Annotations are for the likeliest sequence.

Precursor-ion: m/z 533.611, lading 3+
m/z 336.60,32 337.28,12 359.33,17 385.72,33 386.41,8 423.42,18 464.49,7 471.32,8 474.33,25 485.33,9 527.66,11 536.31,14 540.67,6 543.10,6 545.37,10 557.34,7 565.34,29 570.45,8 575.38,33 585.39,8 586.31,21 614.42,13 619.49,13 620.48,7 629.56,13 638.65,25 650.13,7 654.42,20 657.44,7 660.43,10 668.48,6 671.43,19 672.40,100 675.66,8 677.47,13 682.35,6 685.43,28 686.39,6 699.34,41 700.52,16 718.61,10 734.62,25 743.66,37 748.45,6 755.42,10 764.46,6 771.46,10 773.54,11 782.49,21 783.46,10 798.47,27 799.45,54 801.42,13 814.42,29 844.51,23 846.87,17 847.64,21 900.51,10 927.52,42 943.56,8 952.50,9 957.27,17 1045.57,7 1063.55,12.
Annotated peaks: y3 (359.33); y4 (474.33); y5 (575.38); y6 (672.40); y6++ (336.60); y7 (801.42); y8 (900.51); y9 (1063.55); y10++ (629.56); y12++ (743.66); b4 (536.31); b5 (699.34); b6 (798.47); b7 (927.52); b7++ (464.49); y5-H2O (557.34); y6-H2O (654.42); y9-H2O (1045.57); a5 (671.43); parent-H2O+++ (527.66); b5 isotope (700.52)
Putative peptide: IDIH(cam)YVEPTDALR (prob. 70%); ID(cam)IHYVEPTDALR (prob. 15%); (cam)-IDIHYVEPTDALR (prob. 5%)
These differ only in where the modification sits.
Precursor neutral mass: 1597.811 Da

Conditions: The sample: run type: fraction series; organism: Candidatus Nanohaloarchaeum antarcticus with Halorubrum lacusprofundi (enrichment co-culture); material: cells (whole cell protein extract); extract: SDS-PAGE gel slice, in-gel trypsin digest; fraction: gel slice below 52 kDa. Enzyme used for proteolysis: trypsin. Data were collected on Orbitrap Fusion Lumos. Fragments were measured at unit resolution, so match them within 0.5 m/z.